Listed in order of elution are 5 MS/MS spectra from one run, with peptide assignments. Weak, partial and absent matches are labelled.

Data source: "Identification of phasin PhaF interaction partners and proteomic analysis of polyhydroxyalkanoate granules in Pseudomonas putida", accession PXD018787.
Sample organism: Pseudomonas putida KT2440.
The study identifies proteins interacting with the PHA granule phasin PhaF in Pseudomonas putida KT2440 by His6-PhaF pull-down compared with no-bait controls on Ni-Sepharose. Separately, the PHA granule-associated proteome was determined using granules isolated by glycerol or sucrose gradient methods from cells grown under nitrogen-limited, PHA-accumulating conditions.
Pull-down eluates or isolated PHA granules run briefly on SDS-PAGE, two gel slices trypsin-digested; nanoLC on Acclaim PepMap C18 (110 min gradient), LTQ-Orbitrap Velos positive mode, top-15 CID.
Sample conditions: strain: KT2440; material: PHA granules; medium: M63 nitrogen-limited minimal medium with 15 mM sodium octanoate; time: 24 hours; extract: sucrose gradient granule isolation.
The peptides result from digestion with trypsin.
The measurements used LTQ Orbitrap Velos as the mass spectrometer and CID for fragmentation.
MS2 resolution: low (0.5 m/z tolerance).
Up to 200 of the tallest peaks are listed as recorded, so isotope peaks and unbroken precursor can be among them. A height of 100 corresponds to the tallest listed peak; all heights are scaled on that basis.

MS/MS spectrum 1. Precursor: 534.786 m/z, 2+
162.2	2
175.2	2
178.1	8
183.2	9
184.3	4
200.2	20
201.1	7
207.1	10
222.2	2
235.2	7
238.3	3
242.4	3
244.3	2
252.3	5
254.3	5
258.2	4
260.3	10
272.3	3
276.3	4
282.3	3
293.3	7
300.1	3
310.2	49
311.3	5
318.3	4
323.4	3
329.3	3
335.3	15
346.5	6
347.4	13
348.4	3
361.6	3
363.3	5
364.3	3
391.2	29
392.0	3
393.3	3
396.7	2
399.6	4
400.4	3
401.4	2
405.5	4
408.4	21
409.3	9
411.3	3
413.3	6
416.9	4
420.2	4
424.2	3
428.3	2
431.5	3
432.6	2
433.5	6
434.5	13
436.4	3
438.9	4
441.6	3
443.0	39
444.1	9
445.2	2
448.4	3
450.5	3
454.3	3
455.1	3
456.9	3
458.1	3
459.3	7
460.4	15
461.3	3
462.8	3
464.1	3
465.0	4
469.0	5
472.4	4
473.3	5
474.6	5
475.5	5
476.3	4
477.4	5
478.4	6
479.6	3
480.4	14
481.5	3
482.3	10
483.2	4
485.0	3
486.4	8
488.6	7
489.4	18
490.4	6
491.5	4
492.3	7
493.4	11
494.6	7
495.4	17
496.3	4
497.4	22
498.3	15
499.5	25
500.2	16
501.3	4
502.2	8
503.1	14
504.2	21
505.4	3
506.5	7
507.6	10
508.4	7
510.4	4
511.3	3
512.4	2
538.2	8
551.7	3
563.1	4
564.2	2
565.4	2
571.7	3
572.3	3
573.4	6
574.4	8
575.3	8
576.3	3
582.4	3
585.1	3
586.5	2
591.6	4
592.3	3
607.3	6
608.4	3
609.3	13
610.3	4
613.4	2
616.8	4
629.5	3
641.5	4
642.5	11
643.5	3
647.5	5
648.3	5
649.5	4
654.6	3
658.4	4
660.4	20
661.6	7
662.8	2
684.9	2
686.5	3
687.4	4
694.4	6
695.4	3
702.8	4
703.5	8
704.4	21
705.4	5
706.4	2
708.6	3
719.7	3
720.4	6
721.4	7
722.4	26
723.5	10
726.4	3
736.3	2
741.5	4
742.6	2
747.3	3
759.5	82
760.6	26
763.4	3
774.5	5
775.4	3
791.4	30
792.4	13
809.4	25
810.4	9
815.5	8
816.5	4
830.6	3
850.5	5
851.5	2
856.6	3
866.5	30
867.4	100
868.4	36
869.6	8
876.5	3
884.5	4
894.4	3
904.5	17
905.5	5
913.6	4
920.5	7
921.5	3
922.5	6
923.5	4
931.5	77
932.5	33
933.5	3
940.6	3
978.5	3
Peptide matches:
  HD[Carbamidomethyl]VEALSIK [moderate, 70%]
Peak identities: y2 +IK 260.3 | y3 +S 347.4 | y4 +L 460.4 | y6 +EA 660.4 | y7 +V 759.5 | y8 +D[Carbamidomethyl] 931.5 | b2 +HD[Carbamidomethyl] 310.2 | b4 +VE 538.2 | b5 +A 609.3 | b6 +L 722.4 | b7 +S 809.4 | b8 +I 922.5 | y6-H2O 642.5 | b3-H2O 391.2 | b6-H2O 704.4 | b7-H2O 791.4 | b8-H2O 904.5 | b3-H2O 13C 392.0 | y4 13C 461.3 | b5 13C 610.3 | y6 13C 661.6 | b6-H2O 13C 705.4 | b6 13C 723.5 | y7 13C 760.6 | b7-H2O 13C 792.4 | b7 13C 810.4 | b8-H2O 13C 905.5 | b8 13C 923.5 | y8 13C 932.5

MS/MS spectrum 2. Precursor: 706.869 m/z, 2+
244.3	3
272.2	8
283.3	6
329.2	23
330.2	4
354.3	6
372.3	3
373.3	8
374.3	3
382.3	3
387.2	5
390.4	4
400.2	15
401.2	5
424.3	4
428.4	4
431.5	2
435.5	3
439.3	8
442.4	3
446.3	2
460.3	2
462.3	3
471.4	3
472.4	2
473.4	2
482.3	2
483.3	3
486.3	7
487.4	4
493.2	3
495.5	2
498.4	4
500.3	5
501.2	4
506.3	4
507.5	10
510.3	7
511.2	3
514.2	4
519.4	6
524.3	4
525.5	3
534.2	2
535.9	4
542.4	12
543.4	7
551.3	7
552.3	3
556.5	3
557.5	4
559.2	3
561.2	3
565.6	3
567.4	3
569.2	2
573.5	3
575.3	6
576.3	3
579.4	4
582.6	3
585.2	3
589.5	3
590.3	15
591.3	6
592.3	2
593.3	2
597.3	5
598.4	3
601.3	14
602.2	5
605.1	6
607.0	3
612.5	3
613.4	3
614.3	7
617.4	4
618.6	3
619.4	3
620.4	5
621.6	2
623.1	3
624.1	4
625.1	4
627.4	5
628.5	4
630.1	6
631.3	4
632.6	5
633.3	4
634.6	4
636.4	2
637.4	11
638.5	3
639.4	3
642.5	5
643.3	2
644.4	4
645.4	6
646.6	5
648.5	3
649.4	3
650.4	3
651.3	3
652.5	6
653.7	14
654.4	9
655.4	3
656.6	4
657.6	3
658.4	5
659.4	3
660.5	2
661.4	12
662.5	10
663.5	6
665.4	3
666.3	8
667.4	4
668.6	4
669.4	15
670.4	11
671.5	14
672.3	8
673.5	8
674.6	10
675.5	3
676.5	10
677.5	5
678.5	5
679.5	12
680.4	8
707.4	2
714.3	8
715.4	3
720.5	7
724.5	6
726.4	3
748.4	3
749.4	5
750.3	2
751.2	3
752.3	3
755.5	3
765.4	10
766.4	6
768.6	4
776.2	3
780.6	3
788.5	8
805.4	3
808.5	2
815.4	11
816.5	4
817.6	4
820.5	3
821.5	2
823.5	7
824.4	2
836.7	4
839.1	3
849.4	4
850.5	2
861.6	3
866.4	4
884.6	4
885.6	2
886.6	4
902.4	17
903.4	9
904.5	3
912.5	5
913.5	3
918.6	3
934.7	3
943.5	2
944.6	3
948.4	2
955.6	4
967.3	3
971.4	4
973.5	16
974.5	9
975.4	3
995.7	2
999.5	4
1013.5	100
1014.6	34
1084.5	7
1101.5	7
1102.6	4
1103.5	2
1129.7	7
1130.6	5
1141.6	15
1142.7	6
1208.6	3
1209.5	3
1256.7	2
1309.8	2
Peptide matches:
  [Carbamidomethyl]-VDGAPQVVAEGVSK [moderate, 75%]
  VD[Carbamidomethyl]GAPQVVAEGVSK [very low, 10%]
From protein: Large ribosomal subunit protein bL12 (rplL, P0A157)
Peak identities, taking the likeliest candidate: y5 519.4 | y6 +A 590.3 | y8 +VV 788.5 | y10 +PQ 1013.5 | y10++ 507.5 | y12 +GA 1141.6 | y13 +D 1256.7 | b2 +[Carbamidomethyl]-VD 272.2 | b3 +G 329.2 | b4 +A 400.2 | b7 +PQV 724.5 | b8 +V 823.5 | y7-H2O 671.5 | a6 597.3 | b4 13C 401.2 | y6 13C 591.3 | b8 13C 824.4 | y10 13C 1014.6 | y12 13C 1142.7

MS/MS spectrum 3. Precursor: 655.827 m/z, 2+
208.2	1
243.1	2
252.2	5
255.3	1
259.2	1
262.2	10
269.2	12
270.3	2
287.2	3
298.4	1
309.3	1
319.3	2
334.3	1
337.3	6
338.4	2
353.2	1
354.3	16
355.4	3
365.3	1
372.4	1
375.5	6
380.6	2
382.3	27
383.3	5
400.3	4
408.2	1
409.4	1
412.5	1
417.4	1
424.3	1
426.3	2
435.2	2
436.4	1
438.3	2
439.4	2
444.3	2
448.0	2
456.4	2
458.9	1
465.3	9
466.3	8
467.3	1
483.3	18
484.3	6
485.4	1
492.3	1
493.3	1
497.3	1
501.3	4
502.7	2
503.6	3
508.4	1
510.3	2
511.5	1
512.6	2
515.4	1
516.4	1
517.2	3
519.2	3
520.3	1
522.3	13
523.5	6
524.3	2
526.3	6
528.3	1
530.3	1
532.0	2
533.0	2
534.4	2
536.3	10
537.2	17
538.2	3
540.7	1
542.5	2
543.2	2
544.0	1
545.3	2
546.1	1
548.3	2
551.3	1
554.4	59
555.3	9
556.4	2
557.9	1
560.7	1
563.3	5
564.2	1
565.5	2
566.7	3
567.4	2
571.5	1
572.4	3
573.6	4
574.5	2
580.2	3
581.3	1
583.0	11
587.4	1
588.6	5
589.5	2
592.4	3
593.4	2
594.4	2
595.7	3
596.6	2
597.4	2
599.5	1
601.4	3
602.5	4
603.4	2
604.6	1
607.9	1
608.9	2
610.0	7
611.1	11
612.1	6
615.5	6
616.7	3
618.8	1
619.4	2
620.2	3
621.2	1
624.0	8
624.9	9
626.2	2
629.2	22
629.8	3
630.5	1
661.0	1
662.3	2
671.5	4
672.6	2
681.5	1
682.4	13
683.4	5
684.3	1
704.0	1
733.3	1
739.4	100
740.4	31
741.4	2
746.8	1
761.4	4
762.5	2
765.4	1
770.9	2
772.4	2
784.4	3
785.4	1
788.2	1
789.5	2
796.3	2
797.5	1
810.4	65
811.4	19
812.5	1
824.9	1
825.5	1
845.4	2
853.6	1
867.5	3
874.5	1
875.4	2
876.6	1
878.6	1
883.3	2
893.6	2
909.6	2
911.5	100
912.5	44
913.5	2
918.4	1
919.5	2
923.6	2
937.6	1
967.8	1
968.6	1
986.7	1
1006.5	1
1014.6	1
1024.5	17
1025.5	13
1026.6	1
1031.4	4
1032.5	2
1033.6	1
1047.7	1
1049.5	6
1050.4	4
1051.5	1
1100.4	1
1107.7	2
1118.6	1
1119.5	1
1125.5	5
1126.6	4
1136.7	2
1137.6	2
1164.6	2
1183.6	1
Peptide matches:
  [Carbamidomethyl]-AGTITAGC[Carbamidomethyl]FLSR [low, 55%]
Peak identities: y2 +SR 262.2 | y4 +FL 522.3 | y5 +C[Carbamidomethyl] 682.4 | y6 +G 739.4 | y7 +A 810.4 | y8 +T 911.5 | y9 +I 1024.5 | y10 +T 1125.5 | b3 +[Carbamidomethyl]-AGT 287.2 | b4 +I 400.3 | b5 +T 501.3 | b6 +A 572.4 | b8 +GC[Carbamidomethyl] 789.5 | b10 +FL 1049.5 | y11-H2O++ 583.0 | b3-H2O 269.2 | b4-H2O 382.3 | b5-H2O 483.3 | b6-H2O 554.4 | b10-H2O 1031.4 | a8 761.4 | b4-H2O 13C 383.3 | b5-H2O 13C 484.3 | y4 13C 523.5 | b6-H2O 13C 555.3 | y5 13C 683.4 | y6 13C 740.4 | y7 13C 811.4 | y8 13C 912.5 | y9 13C 1025.5 | b10-H2O 13C 1032.5 | b10 13C 1050.4 | y10 13C 1126.6

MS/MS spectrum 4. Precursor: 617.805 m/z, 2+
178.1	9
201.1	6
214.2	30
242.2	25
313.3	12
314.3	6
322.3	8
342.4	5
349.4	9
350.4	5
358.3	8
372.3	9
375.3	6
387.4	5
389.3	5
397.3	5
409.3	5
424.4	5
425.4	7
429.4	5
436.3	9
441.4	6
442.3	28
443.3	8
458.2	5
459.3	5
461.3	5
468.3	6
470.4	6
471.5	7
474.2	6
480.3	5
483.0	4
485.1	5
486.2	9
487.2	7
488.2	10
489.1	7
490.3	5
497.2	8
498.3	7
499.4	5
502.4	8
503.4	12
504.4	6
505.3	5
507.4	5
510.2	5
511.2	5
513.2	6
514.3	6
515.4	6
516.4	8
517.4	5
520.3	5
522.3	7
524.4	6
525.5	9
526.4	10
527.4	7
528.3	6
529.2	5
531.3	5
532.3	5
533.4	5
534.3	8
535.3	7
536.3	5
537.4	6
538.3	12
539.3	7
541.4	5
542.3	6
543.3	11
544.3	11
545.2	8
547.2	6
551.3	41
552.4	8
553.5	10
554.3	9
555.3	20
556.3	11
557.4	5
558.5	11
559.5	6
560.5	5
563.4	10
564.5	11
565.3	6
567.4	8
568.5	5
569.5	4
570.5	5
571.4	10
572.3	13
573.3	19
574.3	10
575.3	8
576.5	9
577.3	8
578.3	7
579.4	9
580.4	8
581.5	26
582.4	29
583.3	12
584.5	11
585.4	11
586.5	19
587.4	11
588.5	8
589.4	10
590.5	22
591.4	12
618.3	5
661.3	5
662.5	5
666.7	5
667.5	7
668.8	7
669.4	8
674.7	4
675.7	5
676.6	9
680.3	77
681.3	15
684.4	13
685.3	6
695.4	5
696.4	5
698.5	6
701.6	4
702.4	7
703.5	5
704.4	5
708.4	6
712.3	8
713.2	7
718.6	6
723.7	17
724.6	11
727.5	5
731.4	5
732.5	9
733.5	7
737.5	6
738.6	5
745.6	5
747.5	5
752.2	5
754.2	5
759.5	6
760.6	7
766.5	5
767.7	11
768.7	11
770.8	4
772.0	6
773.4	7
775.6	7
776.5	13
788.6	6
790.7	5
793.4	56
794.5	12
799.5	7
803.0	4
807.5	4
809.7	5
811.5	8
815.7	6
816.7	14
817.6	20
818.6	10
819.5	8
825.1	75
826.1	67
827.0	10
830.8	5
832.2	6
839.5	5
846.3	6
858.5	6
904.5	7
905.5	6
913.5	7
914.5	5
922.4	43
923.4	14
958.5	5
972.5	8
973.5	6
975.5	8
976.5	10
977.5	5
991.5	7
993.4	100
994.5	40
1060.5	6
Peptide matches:
  [Carbamidomethyl]-ALAELEDNFR [low, 55%]
Peak identities: y2 +FR 322.3 | y3 +N 436.3 | y4 +D 551.3 | y5 +E 680.3 | y6 +L 793.4 | y7 +E 922.4 | y8 +A 993.4 | b2 +[Carbamidomethyl]-AL 242.2 | b3 +A 313.3 | b4 +E 442.3 | b5 +L 555.3 | b6 +E 684.4 | b7 +D 799.5 | b8 +N 913.5 | b9 +F 1060.5 | y7-H2O 904.5 | y8-H2O 975.5 | y8-NH3 976.5 | b5-H2O 537.4 | a2 214.2 | b4 13C 443.3 | y4 13C 552.4 | y5 13C 681.3 | b6 13C 685.3 | y6 13C 794.5 | b8 13C 914.5 | y7 13C 923.4 | y8-NH3 13C 977.5 | y8 13C 994.5

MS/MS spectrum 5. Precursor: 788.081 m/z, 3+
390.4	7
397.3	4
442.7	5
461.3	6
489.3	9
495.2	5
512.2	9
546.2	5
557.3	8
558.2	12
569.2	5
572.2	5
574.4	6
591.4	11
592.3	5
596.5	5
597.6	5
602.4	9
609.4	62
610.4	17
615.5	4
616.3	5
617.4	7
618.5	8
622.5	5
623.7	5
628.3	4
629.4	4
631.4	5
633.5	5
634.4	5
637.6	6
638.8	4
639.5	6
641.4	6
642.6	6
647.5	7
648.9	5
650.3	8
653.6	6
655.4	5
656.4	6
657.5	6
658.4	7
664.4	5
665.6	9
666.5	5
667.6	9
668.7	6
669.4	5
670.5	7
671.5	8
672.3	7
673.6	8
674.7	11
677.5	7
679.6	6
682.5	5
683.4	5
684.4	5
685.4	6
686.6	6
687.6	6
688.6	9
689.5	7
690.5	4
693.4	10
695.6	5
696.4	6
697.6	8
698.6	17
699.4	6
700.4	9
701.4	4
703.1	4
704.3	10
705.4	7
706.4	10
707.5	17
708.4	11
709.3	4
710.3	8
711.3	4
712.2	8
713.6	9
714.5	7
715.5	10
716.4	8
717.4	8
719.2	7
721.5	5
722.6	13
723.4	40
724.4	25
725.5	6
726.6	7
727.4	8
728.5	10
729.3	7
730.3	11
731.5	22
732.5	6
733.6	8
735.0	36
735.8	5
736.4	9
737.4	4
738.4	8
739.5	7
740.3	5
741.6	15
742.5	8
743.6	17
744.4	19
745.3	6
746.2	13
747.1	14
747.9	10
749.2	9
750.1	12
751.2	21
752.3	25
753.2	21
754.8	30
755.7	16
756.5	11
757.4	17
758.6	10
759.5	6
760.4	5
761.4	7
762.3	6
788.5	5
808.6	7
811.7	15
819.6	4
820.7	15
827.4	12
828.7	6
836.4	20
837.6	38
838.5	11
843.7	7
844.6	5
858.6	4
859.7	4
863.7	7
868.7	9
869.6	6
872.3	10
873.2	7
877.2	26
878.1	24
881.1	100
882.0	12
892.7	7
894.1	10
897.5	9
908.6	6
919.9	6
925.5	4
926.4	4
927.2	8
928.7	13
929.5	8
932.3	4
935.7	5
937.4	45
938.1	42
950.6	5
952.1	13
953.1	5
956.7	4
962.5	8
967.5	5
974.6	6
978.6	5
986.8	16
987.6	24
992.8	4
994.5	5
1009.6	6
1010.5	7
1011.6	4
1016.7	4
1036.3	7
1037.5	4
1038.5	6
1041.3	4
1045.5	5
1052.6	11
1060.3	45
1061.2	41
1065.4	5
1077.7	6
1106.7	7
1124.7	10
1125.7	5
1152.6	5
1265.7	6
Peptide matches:
  IEFVLSNSGHIQ[Deamidated]SILNPPGNPK [moderate, 80%]
  IEFVLSN[Deamidated]SGHIQSILNPPGNPK [very low, 10%]
From protein: Poly(3-hydroxyalkanoate) polymerase 1 (phaA, Q88D25)
Peak identities, taking the likeliest candidate: y5 512.2 | y6 +P 609.4 | y7 +N 723.4 | y8 +L 836.4 | y16++ 837.6 | y17++ +S 881.1 | y18++ +L 937.4 | b4 489.3 | b5 +L 602.4 | b15++ 820.7 | b20++ 1060.3 | b6-H2O 671.5 | b13++ or y20+++ 707.5 | y6 13C 610.4